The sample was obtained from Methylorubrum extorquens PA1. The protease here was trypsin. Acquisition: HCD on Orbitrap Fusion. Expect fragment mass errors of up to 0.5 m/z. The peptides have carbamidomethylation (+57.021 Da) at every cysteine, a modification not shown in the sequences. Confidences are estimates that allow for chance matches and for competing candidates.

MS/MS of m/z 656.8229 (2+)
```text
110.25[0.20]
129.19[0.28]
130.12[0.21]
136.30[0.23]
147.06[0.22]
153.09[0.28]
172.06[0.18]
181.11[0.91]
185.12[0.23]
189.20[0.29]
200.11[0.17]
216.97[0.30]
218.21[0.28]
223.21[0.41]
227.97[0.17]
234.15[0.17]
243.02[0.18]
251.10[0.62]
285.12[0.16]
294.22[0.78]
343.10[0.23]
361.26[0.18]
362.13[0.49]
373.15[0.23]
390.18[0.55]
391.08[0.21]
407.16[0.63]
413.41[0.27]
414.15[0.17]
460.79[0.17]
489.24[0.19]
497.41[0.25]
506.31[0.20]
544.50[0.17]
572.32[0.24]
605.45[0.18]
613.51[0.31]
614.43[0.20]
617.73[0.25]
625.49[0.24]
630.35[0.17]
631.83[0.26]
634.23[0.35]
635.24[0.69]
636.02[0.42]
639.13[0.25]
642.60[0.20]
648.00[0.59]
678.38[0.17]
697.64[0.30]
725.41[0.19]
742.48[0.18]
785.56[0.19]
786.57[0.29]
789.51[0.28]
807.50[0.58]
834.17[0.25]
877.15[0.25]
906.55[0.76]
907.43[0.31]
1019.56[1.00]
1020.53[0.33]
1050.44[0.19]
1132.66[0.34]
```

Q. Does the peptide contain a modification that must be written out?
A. Yes, the following: carbamylation on the N-terminus.

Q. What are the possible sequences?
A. [+43.0058]-HILVESEDEAK, probability 90%

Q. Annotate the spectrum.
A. [(110.25, "H immonium"), (129.19, "y1-H2O"), (147.06, "y1"), (153.09, "a1"), (181.11, "b1"), (200.11, "y2-H2O"), (218.21, "y2"), (294.22, "b2"), (407.16, "b3"), (506.31, "b4"), (648.00, "prec-H2O^2"), (678.38, "y6"), (807.50, "y7"), (906.55, "y8"), (907.43, "y8 M+1"), (1019.56, "y9"), (1020.53, "y9 M+1"), (1132.66, "y10")]

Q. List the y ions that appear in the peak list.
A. y1, y2, y6, y7, y8, y9 and y10.

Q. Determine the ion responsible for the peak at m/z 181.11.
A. The signal at m/z 181.11 corresponds to b1, namely the first residue (H), charge 1+.

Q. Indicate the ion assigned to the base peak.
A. The ion y9 gives the peak at m/z 1019.56; it corresponds to the last 9 residues (LVESEDEAK), charge 1+.